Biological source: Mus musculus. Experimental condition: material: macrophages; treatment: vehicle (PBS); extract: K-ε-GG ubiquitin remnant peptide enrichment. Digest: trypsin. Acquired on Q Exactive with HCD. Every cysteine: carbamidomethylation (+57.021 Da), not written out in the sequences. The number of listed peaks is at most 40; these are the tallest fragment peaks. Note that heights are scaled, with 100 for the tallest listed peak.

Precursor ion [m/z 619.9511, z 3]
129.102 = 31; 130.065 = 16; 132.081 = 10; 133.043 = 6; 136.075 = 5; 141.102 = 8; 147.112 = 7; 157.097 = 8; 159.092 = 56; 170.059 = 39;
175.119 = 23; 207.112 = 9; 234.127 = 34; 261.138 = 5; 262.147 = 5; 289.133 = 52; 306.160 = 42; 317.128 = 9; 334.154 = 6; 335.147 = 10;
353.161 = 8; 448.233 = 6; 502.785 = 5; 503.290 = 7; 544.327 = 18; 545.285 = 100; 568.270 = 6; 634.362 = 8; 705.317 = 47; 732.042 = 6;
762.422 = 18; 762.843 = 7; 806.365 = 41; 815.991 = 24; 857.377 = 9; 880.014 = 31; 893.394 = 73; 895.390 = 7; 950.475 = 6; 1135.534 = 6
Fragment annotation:
175.119  y1+ +R
335.147  y2+ +C
448.233  y3+ +L
545.285  y4+ +P
705.317  y5+ +C
353.161  y5++
806.365  y6+ +T
893.394  y7+ +S
1135.534  y8+ +K[GG]
568.270  y8++
762.843  y12++
334.154  b2+ +WF
306.160  a2+
133.043  imm. C(cam)
159.092  imm. W
First choice: WFTSSNK[GG]STCPLCR (0.99)
Formula: C78H120N24O25S2 | Explained intensity: 54% | Bond coverage: 9 of 13 | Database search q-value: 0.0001 | Protein match: E3 ubiquitin-protein ligase listerin (Ltn1, Q6A009) | Species: Mus musculus